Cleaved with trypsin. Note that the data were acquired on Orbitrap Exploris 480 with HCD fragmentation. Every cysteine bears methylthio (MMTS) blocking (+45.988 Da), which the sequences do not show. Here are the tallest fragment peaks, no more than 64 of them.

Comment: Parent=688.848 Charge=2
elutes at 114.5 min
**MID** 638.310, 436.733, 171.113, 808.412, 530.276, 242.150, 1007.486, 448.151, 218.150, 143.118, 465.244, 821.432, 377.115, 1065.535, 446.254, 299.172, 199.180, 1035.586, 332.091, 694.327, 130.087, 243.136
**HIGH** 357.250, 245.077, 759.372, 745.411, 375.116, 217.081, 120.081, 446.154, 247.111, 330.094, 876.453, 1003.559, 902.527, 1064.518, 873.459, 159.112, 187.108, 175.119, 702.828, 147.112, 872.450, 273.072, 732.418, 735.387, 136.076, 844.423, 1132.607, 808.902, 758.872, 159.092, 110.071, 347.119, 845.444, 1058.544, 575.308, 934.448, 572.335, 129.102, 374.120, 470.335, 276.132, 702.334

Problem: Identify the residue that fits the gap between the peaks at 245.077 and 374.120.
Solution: Difference 129.043, in line with glutamate (E) (residue mass 129.043).

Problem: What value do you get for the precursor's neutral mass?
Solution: 1375.681 Da, which is the difference m/z − 1.00728 multiplied by 2.

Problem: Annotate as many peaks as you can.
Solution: y1-H2O = 129.102, y1-NH3 = 130.087, y1 = 147.112, a2 = 217.081, b2 = 245.077, y3 = 357.250, b3 = 374.120, y4 = 470.335, y6 = 732.418, y8 = 902.527, y9 = 1003.559, y10 = 1132.607

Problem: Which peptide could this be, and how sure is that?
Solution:
  DEETGLCLLPLK [99%]

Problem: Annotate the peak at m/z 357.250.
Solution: Ion: y3. m/z: 357.250. Corresponds to the last 3 residues (PLK), charge 1+.

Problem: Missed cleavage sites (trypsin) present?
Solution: None.

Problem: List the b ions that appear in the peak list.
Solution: b2 and b3.

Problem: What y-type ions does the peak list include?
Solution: y1, y3, y4, y6, y8, y9 and y10.